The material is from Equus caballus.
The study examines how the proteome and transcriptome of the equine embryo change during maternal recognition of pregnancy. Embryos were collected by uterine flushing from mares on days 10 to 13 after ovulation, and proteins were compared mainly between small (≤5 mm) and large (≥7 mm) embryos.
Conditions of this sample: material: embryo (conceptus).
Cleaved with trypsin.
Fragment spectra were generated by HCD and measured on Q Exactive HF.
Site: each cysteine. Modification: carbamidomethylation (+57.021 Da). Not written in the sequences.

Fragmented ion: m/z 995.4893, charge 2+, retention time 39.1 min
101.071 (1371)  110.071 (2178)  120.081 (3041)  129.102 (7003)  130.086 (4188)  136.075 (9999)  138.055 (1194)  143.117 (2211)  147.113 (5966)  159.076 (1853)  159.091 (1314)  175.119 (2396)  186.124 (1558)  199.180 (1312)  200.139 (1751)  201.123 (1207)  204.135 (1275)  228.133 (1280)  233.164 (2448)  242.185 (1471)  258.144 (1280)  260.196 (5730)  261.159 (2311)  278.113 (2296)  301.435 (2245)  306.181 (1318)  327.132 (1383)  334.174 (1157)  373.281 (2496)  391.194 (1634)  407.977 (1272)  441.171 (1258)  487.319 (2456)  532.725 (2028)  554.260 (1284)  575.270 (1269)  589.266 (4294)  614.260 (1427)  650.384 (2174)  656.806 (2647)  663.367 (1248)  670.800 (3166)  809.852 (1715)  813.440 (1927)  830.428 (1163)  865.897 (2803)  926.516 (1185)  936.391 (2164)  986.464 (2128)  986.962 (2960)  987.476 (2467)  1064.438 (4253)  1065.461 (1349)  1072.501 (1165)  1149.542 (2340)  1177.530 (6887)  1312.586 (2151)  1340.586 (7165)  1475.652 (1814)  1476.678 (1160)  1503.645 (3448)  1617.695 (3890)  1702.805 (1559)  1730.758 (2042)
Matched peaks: 147.113 y1, 260.196 y2, 373.281 y3, 487.319 y4, 650.384 y5, 813.440 y6, 926.516 y7, 663.367 y10²⁺, 261.159 b2, 936.391 b7, 1064.438 b8, 532.725 b8²⁺, 1177.530 b9, 589.266 b9²⁺, 1340.586 b10, 670.800 b10²⁺, 1503.645 b11, 1617.695 b12, 1730.758 b13, 865.897 b13²⁺, 129.102 y1-H2O, 130.086 y1-NH3, 242.185 y2-H2O, 233.164 a2, 1312.586 a10, 1475.652 a11, 986.962 precursor-NH3²⁺, 200.139 int. NL-CO, 228.133 int. NL, 278.113 int. YN, 327.132 int. YY, 391.194 int. YNL, 554.260 int. LYYN, 101.071 imm(Q), 120.081 imm(F), 136.075 imm(Y)
Proposed peptides: {"LFECDRDQLYYNLLK": 0.99}
PTMs: only the fixed ones | Formula: C90H136N22O27S | Calculated monoisotopic mass: 1988.9666 Da | Bond coverage: 10 of 14 | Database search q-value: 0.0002 | Protein match: Leucine-rich PPR motif-containing protein, mitochondrial (LRPPRC, F6YN63) | Taxon: Equus caballus | Stretches of unproven order: L1-F2, E3-D5, R6-D7